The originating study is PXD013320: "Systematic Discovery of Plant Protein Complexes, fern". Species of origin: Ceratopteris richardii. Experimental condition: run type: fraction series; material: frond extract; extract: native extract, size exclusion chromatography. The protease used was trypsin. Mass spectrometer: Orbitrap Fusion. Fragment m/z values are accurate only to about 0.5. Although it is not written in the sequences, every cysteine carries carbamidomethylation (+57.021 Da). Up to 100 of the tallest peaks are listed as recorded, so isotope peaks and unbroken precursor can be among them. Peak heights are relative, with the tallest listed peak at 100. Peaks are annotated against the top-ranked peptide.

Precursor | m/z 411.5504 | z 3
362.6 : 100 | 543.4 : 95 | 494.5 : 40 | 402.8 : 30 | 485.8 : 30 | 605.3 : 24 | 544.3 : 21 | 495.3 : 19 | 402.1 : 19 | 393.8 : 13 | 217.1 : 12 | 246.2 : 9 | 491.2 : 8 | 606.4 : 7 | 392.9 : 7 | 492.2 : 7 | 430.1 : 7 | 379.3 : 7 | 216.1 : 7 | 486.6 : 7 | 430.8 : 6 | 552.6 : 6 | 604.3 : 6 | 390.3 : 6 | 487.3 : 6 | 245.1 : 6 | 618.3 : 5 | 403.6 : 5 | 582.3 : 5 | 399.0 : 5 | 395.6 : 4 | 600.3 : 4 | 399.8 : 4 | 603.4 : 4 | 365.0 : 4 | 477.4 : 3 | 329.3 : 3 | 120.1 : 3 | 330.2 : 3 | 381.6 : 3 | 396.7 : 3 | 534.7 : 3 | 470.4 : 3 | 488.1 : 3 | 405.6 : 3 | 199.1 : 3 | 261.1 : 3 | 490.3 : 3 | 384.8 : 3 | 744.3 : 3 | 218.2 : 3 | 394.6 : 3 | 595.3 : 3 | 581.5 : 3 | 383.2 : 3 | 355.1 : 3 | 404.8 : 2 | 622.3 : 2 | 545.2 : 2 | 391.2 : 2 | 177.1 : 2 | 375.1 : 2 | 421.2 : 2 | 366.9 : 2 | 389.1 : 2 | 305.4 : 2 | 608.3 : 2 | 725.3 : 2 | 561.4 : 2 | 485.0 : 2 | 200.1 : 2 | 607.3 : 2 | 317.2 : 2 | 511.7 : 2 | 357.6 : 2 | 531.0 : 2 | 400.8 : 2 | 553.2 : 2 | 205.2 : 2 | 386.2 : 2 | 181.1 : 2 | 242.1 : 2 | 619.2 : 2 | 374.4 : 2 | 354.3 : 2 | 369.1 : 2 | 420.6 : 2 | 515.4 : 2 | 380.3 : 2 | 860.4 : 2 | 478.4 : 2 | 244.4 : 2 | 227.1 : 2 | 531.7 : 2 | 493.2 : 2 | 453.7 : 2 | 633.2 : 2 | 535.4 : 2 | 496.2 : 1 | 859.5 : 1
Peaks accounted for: 246.2: y2 +VK; 600.3: y5 +PQE; 543.4: y9++; 362.6: y9+++; 245.1: b2 +FP; 494.5: b8++; 217.1: a2; 605.3: a5
Candidate peptides:
#1 FPEMKPQEVK [98%]
Modifications: none; Molecular formula: C56H89N13O16S; Theoretical neutral mass: 1231.6271 Da; Backbone bonds with an ion: 4 of 9; Source protein: Profilin (KP509_06G066200, Q8L8C7); Location: 41-50; Taxon: Ceratopteris richardii; Precursor neutral mass: 1231.629 Da; Residues whose order the peaks leave open: E3-K5, P6-E8, V9-K10